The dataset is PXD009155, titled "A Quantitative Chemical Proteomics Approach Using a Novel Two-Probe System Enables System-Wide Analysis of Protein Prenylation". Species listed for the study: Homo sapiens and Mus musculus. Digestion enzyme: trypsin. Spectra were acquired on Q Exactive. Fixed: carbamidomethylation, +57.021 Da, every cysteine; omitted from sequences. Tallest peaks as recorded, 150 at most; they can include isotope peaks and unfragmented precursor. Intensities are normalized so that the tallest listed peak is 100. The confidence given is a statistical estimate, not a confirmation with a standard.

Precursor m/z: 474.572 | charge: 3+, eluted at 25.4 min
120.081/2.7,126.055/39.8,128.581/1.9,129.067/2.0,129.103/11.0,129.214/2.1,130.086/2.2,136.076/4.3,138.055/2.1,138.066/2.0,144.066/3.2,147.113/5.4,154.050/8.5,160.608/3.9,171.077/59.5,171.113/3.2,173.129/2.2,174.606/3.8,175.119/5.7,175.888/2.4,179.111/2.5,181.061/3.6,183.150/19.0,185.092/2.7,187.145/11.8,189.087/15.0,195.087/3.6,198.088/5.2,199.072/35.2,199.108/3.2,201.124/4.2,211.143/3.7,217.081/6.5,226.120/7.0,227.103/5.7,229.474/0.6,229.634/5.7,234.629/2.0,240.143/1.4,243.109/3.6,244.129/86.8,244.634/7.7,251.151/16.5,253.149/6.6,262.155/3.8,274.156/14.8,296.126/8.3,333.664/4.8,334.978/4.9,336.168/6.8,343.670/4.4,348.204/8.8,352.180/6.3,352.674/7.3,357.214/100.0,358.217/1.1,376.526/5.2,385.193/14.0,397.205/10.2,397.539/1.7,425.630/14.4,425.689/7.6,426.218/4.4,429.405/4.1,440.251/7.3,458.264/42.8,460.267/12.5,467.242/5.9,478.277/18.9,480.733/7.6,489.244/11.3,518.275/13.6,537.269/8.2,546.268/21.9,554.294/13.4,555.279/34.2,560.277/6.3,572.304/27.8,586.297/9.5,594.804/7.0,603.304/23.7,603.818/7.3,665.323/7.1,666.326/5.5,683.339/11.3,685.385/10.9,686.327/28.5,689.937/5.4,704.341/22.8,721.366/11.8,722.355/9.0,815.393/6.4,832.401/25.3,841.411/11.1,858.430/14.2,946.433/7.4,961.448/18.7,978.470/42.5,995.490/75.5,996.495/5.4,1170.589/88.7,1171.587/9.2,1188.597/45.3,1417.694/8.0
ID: ESPLHGTQNTIN[Ammonia-loss]K, probability 75%
Precursor neutral mass: 1420.694 Da
Labelled peaks: 129.103 = y1-18, 130.086 = y1-17, 147.113 = y1, 179.111 = y3^2, 183.150 = int(PL-28), 185.092 = int(SP), 189.087 = a2, 195.087 = int(HG), 199.072 = b2-18, 211.143 = int(PL), 217.081 = b2, 226.120 = y2-18, 227.103 = y2-17, 229.634 = y4^2, 243.109 = int(QN), 244.129 = y2, 251.151 = int(LH), 296.126 = b3-18, 348.204 = int(PLH), 352.674 = b7-18^2, 357.214 = y3, 358.217 = y3 M+1, 440.251 = y4-18, 458.264 = y4, 489.244 = y9-18^2, 546.268 = b5-18, 554.294 = y5-18, 555.279 = y5-17, 572.304 = y5, 594.804 = y11-17^2, 683.339 = y6-17, 704.341 = b7-18, 722.355 = b7, 832.401 = b8-18, 841.411 = y8-17, 858.430 = y8, 946.433 = b9-18, 978.470 = y9-17, 995.490 = y9, 996.495 = y9 M+1, 1188.597 = y11-17